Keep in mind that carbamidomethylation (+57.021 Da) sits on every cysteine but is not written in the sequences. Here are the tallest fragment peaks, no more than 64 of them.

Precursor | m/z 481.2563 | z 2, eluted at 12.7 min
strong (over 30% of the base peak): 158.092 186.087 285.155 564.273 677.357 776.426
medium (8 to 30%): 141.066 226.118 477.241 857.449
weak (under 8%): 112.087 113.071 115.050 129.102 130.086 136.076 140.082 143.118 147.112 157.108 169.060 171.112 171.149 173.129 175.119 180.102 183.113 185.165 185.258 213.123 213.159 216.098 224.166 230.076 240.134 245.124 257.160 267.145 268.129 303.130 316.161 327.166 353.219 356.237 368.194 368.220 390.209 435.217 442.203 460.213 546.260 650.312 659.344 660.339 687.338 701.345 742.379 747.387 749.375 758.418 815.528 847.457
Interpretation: NAVLSSGASR
Est. probability: 99%
Mods: none
Monoisotopic mass: 960.4989 Da
Mass error: -0.8 ppm
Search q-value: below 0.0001
Measured neutral mass: 960.498 Da
Order not fixed by the main ion series: G7-S9
Peak assignments:
Imm-R-NH3	112.087
internal AV-CO	143.118
y1-H2O	157.108
a2	158.092
b2-NH3	169.060
internal AV	171.112
y1	175.119
internal VL-CO	185.165
b2	186.087
internal VL	213.159
internal SGA	216.098
y2-NH3	245.124
a3	257.160
b3-H2O	267.145
b3-NH3	268.129
b3	285.155
internal SSGA	303.130
y3-NH3	316.161
y4	390.209
y5-NH3	460.213
y5	477.241
y6-H2O	546.260
y6	564.273
y7-H2O	659.344
y7	677.357
y8-H2O	758.418
y8	776.426
y9	847.457

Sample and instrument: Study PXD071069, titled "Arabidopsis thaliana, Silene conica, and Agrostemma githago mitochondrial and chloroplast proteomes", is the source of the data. Recorded for this sample: organism: Arabidopsis thaliana; strain: Col-0; material: purified chloroplasts from rosette leaves; time: about 9 weeks after sowing; medium: potting mix, short day (10 h light); extract: PreOmics iST lysis, S-trap tryptic digest. The sample was digested using trypsin. Spectra were acquired by HCD fragmentation; the instrument was Q Exactive HF.